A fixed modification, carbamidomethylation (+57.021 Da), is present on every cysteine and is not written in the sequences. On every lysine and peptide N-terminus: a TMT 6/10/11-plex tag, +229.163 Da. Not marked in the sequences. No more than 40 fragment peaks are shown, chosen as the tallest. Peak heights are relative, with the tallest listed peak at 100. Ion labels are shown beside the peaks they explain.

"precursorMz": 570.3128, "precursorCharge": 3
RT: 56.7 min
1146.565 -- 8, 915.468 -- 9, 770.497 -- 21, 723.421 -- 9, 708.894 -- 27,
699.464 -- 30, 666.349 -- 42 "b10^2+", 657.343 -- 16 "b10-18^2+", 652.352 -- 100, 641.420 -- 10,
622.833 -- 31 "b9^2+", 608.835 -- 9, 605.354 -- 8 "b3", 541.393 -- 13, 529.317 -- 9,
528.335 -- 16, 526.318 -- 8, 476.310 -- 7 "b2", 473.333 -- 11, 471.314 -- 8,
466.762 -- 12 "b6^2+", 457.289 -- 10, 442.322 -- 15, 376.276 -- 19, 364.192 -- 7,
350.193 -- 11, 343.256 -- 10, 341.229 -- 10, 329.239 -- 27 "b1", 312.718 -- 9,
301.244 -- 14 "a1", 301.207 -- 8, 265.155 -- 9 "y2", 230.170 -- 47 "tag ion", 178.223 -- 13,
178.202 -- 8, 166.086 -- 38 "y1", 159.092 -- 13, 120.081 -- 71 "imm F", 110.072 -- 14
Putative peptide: VFEGNRPTNSIVF - 99%
Mods: only the fixed ones | Calculated mass: 1707.9147 Da | Share of listed intensity explained: 43% | Bond coverage: 8 of 12 | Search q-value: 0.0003 | Neutral mass: 1707.917 Da | Specificity: one end was not made by the enzyme

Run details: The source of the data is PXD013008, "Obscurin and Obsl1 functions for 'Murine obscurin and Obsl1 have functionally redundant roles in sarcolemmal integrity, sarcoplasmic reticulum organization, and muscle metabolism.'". Sample species: Mus musculus. Conditions of this sample: run type: fraction series; material: soleus muscle. Proteins were proteolysed with trypsin. Instrument used: LTQ Orbitrap Elite. Fragmentation used: HCD.